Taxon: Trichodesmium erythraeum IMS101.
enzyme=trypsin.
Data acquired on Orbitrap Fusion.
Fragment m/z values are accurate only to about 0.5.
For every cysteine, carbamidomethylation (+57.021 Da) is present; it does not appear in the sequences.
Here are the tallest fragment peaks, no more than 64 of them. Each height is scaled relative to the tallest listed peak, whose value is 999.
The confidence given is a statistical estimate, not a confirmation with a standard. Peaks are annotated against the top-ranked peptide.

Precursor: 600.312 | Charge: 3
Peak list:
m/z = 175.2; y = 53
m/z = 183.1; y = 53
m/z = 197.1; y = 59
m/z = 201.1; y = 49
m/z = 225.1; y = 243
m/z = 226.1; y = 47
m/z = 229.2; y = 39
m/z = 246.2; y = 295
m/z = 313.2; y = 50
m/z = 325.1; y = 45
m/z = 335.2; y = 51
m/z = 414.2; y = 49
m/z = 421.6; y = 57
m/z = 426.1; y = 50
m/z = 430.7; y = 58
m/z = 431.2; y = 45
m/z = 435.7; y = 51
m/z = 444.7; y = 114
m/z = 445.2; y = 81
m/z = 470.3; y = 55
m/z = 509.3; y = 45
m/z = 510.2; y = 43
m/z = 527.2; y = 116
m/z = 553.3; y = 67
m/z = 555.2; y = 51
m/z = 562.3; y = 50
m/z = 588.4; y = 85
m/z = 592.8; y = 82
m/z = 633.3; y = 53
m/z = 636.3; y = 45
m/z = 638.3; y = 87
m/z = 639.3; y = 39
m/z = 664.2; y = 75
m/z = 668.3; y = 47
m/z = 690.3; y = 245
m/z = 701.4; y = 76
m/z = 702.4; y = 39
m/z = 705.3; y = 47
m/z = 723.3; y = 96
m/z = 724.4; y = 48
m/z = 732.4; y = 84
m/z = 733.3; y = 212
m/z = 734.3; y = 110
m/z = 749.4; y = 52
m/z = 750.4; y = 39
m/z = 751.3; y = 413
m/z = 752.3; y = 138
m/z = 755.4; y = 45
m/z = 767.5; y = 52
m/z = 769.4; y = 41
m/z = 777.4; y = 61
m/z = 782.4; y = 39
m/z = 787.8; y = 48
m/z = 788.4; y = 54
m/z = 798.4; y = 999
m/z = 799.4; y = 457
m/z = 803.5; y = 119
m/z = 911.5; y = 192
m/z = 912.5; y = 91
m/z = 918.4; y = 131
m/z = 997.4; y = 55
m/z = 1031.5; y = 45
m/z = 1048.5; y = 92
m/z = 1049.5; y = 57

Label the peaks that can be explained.
175.2  y1
246.2  y2
588.4  y5
701.4  y6
798.4  y7
911.5  y8
1048.5  y9
787.8  y14++
225.1  b2
638.3  b6
751.3  b7
444.7  b8++
777.4  b14++
733.3  b7-H2O
197.1  a2
723.3  a7
639.3  b6 isotope
702.4  y6 isotope
734.3  b7-H2O isotope
752.3  b7 isotope
799.4  y7 isotope
912.5  y8 isotope
1049.5  y9 isotope

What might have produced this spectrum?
{"HSPSDNLHLPLNIDAR": "confident"}

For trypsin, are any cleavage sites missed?
Zero.

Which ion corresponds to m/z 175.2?
The identity of the m/z 175.2 peak is y1: the last residue (R), charge 1+.

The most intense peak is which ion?
m/z 798.4 is assigned as y7, that is, the last 7 residues (PLNIDAR), charge 1+.

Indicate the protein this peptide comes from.
SAM-dependent methyltransferase (Tery_4757, Q10VL3), residues 77 to 92.